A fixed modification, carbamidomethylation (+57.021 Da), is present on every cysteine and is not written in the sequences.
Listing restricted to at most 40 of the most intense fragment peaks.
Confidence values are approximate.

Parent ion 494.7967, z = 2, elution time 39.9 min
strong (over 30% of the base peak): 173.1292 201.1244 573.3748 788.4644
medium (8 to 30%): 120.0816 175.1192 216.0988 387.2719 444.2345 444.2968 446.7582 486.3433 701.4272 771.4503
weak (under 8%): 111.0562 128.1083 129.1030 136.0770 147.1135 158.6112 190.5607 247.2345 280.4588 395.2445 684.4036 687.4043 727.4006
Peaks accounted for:
173.1292 a2
175.1192 y1
201.1244 b2
216.0988 internal SQ
387.2719 y3
486.3433 y4
573.3748 y5
684.4036 y6-NH3
701.4272 y6
771.4503 y7-NH3
788.4644 y7
Proposed peptide: SLSQSVVLR (0.99)
Mods: none
Molecular formula: C42H77N13O14
Error: +7.6 ppm
Matched intensity: 78%
Protein: U6 snRNA phosphodiesterase 1 (USB1, Q9BQ65)
Order not shown by the fragments: S1-L2, V7-L8

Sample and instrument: Sample species: Homo sapiens. Peptides were fragmented with HCD.